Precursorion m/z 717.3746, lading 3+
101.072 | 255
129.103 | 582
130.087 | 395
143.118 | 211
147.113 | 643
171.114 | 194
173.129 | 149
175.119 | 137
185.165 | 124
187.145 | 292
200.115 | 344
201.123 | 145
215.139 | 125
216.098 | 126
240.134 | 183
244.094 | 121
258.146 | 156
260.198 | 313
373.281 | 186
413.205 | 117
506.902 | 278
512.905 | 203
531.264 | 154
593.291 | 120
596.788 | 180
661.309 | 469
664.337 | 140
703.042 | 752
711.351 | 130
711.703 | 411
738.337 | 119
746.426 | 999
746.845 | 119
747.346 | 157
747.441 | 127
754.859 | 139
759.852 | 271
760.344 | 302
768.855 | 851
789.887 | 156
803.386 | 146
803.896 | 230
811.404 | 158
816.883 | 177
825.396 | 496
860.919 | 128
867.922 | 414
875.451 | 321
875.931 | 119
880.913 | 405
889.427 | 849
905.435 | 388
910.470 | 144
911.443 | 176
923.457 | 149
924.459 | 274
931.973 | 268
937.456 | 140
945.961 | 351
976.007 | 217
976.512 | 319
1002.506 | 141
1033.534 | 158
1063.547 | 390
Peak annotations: y1 (147.113), y2 (260.198), y3 (373.281), y3²⁺ (187.145), y19²⁺ (976.007), b1 (200.115), b11²⁺ (531.264), b12²⁺ (596.788), b13²⁺ (661.309), b15²⁺ (768.855), b16²⁺ (825.396), b17²⁺ (889.427), b18²⁺ (945.961), b19²⁺ (1002.506), y1-H2O (129.103), y1-NH3 (130.087), b15-H2O²⁺ (759.852), b15-NH3²⁺ (760.344), b16-NH3²⁺ (816.883), b17-NH3²⁺ (880.913), b18-NH3²⁺ (937.456), prec-NH3³⁺ (711.703), int TL (215.139), int NT (216.098), int EN (244.094), Imm-Q (101.072), y19²⁺ M+1 (976.512)
Suggested sequence: [+43.0058]-RPPGRPGGGGEMENTLQLIK
Chance of being right: 75%

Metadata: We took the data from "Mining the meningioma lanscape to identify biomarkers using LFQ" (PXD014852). Material from Homo sapiens was analysed. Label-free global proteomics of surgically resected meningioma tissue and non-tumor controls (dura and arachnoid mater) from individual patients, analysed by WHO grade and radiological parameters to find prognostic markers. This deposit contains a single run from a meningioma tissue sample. Sample conditions: material: brain tumor tissue; clinical group: meningioma. The digest was prepared with trypsin. The instrument in this experiment was Q Exactive; ions were fragmented by HCD.